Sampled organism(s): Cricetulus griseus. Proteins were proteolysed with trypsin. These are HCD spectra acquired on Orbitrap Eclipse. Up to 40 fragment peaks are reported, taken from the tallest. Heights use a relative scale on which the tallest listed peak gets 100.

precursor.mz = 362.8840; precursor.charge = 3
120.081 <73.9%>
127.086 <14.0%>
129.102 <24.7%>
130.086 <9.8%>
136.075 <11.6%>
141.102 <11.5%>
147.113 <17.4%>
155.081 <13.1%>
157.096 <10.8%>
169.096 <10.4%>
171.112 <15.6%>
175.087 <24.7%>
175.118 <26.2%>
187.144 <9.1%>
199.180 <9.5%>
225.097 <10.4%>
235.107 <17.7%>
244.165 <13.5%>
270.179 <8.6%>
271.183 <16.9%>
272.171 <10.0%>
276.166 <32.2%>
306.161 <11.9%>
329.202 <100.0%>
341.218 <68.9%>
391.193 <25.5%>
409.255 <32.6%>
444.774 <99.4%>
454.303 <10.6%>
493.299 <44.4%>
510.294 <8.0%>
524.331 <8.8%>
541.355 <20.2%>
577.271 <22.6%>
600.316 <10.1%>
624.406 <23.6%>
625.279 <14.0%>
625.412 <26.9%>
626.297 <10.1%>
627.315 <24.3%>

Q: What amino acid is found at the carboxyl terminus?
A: It is arginine (R).

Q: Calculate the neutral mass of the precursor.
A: Multiplying (m/z − 1.00728) by 3 gives a neutral mass of 1085.630 Da.

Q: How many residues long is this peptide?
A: 9 residues.

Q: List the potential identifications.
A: TPAYIPIRR
ID confidence: 99%

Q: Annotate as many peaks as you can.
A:
y1: 175.118
y4: 541.355
y4 2+: 271.183
y6 2+: 409.255
y7 2+: 444.774
y8 2+: 493.299
y8 3+: 329.202
y4-NH3: 524.331
a2: 171.112
Imm-Y: 136.075
Further peaks fit a co-eluting peptide: VGIIPPK (2+, m/z 362.24): y1 147.113, b2 157.096, y2 244.165, b3 270.179, y3 341.218, y4 454.303, y6 624.406